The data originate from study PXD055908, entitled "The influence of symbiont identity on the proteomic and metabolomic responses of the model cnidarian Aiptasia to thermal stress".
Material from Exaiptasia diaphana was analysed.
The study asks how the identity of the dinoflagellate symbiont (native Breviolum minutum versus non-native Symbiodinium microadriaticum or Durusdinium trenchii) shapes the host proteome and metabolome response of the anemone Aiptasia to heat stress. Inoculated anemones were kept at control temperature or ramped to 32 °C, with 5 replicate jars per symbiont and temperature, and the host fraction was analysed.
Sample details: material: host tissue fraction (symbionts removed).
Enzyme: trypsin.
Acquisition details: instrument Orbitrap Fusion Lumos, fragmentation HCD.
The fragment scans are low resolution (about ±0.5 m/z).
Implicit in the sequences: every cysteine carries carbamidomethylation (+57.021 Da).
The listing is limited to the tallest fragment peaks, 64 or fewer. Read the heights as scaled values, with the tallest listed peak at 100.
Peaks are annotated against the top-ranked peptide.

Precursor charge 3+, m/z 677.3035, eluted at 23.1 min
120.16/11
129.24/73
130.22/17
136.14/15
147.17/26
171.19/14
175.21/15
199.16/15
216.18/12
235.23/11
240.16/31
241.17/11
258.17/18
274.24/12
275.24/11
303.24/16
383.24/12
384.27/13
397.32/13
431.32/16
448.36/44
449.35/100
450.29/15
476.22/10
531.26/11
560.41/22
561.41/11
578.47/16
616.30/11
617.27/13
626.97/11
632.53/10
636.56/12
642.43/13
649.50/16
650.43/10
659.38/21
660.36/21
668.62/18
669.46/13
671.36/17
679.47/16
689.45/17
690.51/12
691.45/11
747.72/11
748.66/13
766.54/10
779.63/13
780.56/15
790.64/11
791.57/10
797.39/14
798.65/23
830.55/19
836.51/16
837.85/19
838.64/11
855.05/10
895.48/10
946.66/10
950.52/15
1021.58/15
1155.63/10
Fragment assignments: y1 = 147.17, y2 = 303.24, y3 = 431.32, y3++ = 216.18, y4 = 560.41, y5 = 689.45, y6 = 836.51, y7 = 950.52, y8 = 1021.58, y10++ = 649.50, y13++ = 830.55, b2 = 258.17, y1-H2O = 129.24, b2-H2O = 240.16, Imm-F = 120.16, y4 isotope = 561.41
Putative peptide: EQLTNM(ox)M(ox)EANFEEQRK
P(correct): 99%
Modifications: oxidation on M6 and oxidation on M7
Chemical formula: C82H132N24O32S2
Theoretical neutral mass: 2028.8881 Da
Precursor error: +0.3 ppm
Explained intensity: 31%
Cleavages seen: 11 of 15
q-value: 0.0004
Neutral mass: 2028.889 Da